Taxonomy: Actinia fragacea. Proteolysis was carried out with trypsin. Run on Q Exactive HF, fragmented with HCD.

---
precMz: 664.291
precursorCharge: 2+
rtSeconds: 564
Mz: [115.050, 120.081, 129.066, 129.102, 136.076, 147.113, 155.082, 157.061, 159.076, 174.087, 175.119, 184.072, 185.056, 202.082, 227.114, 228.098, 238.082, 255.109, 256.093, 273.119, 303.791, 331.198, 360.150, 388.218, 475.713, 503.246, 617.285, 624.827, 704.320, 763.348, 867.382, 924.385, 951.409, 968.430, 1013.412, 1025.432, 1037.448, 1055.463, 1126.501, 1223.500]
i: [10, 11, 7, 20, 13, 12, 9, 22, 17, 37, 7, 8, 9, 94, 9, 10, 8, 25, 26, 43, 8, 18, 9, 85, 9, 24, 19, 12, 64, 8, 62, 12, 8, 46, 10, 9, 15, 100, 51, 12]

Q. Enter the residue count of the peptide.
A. The peptide is 13 residues long.

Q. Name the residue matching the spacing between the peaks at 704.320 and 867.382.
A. Delta = 163.062; match: tyrosine (Y) (residue mass 163.063).

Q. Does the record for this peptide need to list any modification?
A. Negative.

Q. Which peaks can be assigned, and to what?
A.
  147.113 y1 +K
  331.198 y3 +PS
  388.218 y4 +G
  503.246 y5 +D
  617.285 y6 +N
  704.320 y7 +S
  867.382 y8 +Y
  968.430 y9 +T
  1055.463 y10 +S
  1126.501 y11 +A
  202.082 b2 +NS
  273.119 b3 +A
  360.150 b4 +S
  129.102 y1-18
  951.409 y9-17
  475.713 y9-18^2+
  1037.448 y10-18
  184.072 b2-18
  185.056 b2-17
  255.109 b3-18
  256.093 b3-17
  174.087 a2
  155.082 int GP
  159.076 int SA
  136.076 imm Y

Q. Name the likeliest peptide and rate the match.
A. NSASTYSNDGPSK
How sure: secure
Competing matches: none

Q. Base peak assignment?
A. m/z 1055.463 = y10; the last 10 residues (STYSNDGPSK), charge 1+.

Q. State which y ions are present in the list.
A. y1, y3, y4, y5, y6, y7, y8, y9, y10 and y11.

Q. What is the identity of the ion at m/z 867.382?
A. m/z 867.382, ion y8, the last 8 residues (YSNDGPSK), charge 1+.